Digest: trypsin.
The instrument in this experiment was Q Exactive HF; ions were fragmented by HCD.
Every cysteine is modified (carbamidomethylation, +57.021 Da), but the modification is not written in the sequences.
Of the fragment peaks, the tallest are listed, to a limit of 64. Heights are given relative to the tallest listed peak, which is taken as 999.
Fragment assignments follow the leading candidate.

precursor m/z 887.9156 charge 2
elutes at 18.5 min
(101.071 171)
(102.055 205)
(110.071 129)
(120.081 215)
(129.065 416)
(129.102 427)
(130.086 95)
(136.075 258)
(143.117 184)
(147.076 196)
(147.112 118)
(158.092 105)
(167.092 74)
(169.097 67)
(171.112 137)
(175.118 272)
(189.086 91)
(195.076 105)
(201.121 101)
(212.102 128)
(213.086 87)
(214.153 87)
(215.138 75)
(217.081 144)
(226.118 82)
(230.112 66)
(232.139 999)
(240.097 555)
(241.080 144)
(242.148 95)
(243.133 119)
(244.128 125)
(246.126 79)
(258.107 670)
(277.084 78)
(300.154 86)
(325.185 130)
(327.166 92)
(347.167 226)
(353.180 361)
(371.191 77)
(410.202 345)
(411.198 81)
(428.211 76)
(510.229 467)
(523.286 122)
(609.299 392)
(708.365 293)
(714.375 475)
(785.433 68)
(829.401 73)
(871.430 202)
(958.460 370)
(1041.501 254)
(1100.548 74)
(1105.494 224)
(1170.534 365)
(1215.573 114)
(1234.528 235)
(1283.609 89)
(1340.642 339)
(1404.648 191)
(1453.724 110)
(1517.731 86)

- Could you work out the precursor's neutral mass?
  Applying (m/z − 1.00728) × 2 yields 1773.817 Da.

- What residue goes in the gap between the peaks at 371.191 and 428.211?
  Difference 57.020, in line with glycine (G) (residue mass 57.021).

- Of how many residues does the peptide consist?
  Residues: 15.

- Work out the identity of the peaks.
  101.071	imm. Q
102.055	a1
136.075	imm. Y
143.117	int(LG-CO)
158.092	y1-NH3
171.112	int(LG)
175.118	y1
214.153	int(QL-CO)
215.138	int(LE-CO)
230.112	a2
232.139	y2
240.097	b2-H2O
241.080	b2-NH3
242.148	int(QL)
243.133	int(LE)
258.107	b2
277.084	int(EM(ox))
300.154	int(GLE)
347.167	y3
353.180	b3-H2O
371.191	b3
410.202	b4-H2O
428.211	b4
510.229	y4
523.286	b5-H2O
609.299	y5
708.365	y6
871.430	y7
958.460	y8
1041.501	y9-CH4SO
1105.494	y9
1170.534	y10-CH4SO
1234.528	y10
1340.642	y12-CH4SO
1404.648	y12
1453.724	y13-CH4SO
1517.731	y13

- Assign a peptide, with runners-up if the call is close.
  EQLGLEM(ox)SYVVYDGR
Est. probability: 0.99
Close rivals: -